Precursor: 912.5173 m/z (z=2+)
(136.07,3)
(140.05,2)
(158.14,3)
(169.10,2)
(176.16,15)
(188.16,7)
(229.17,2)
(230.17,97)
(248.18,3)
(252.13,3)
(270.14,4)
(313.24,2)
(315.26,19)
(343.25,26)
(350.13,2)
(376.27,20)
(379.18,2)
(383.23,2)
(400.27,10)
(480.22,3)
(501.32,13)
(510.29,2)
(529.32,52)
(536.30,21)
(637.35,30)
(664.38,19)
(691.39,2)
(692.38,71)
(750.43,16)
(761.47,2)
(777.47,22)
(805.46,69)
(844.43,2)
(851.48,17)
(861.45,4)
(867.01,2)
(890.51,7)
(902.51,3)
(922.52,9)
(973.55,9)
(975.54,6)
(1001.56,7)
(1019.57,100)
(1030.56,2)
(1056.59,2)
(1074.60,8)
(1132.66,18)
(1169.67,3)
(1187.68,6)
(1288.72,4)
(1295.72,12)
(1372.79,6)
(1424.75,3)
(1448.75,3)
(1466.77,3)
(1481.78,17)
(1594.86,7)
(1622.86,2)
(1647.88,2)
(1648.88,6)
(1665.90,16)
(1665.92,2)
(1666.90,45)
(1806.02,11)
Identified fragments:
376.27	y1
536.30	y2
637.35	y3
750.43	y4
851.48	y5
922.52	y6
1019.57	y7
510.29	y7^2
1132.66	y8
1295.72	y9
1424.75	y10
1481.78	y11
343.25	b1
400.27	b2
529.32	b3
692.38	b4
805.46	b5
902.51	b6
973.55	b7
1074.60	b8
1187.68	b9
1288.72	b10
1448.75	b11
1001.56	y7-H2O
1056.59	b8-H2O
1169.67	b9-H2O
315.26	a1
501.32	a3
664.38	a4
777.47	a5
169.10	int. PA
252.13	int. PAT-H2O
270.14	int. PAT
350.13	int. GEY
383.23	int. LPAT
136.07	immonium Y
230.17	cleaved tag
Candidates:
* [+229.1629]-LGEYLPATLTC[+57.0215]K[+229.1629] 0.99
Modified residues: a TMT 6/10/11-plex tag on the N-terminus, carbamidomethylation on C11 and a TMT 6/10/11-plex tag on K12
Monoisotopic mass: 1823.0269 Da
Precursor mass error: -3.7 ppm
From protein: Uncharacterized protein (NEMVEDRAFT_v1g208073, A7S7Q0)
Residues: 206-217
Protein's organism: Nematostella vectensis

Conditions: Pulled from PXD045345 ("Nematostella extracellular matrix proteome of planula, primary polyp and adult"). In terms of species, the sample is from Nematostella vectensis. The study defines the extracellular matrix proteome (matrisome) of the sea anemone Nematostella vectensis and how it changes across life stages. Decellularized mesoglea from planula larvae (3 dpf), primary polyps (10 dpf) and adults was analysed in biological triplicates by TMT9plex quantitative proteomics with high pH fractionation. Experimental condition: material: decellularized mesoglea (extracellular matrix). Enzyme: trypsin. The instrument was Q Exactive.